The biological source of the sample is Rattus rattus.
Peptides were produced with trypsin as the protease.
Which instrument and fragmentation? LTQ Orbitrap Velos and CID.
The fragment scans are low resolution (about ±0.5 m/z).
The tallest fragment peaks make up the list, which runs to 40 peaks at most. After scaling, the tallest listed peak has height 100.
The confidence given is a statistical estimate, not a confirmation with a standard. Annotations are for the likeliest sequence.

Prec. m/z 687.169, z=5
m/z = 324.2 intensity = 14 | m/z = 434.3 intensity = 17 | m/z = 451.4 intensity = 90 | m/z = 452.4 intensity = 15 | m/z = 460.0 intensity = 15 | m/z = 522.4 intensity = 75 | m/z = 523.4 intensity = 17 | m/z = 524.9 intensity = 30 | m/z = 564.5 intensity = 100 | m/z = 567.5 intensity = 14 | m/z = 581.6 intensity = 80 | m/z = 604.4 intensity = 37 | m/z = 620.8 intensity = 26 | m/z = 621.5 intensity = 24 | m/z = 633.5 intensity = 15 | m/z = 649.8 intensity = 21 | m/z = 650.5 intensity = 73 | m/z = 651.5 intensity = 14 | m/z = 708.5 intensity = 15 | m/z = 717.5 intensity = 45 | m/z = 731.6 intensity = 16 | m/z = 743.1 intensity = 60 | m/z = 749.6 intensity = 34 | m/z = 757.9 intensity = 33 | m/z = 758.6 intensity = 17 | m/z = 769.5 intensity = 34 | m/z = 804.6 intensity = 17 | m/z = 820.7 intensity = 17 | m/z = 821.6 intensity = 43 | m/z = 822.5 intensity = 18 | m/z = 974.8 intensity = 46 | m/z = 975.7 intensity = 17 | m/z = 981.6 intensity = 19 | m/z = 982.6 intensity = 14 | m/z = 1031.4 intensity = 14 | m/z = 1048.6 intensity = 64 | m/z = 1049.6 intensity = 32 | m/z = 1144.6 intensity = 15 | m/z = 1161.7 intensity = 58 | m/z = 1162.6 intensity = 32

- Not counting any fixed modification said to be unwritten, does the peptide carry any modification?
  Yes. Mods: an iTRAQ 8-plex tag on the N-terminus, carbamidomethylation on C10 and an iTRAQ 8-plex tag on K26.

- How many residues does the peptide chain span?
  26 residues.

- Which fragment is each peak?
  434.3	b1
451.4	y1
452.4	y1 iso1
522.4	y2
523.4	y2 iso1
564.5	y8++
604.4	b3
633.5	y3-NH3
650.5	y3
651.5	y3 iso1
717.5	b4
731.6	y4-H2O
749.6	y4
804.6	b5
820.7	y5
974.8	y16++
981.6	b15-H2O++
1031.4	b16-H2O++
1048.6	b7
1049.6	b7 iso1
1161.7	b8
1162.6	b8 iso1

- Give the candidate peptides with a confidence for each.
  1. [iTRAQ8plex]-EGILSDEIYC[Carbamidomethyl]PPETAVLLGSYAVQAK[iTRAQ8plex] | confident, 99%

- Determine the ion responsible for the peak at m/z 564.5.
  The ion y8++ gives the peak at m/z 564.5; it corresponds to the last 8 residues (GSYAVQAK), charge 2+.

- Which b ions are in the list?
  b1, b3, b4, b5, b7 and b8.

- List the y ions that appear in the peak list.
  y1, y2, y3, y4, y5, y8 and y16.

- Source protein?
  Ezrin (Ezr, P31977, Rattus norvegicus), residues 108 to 133.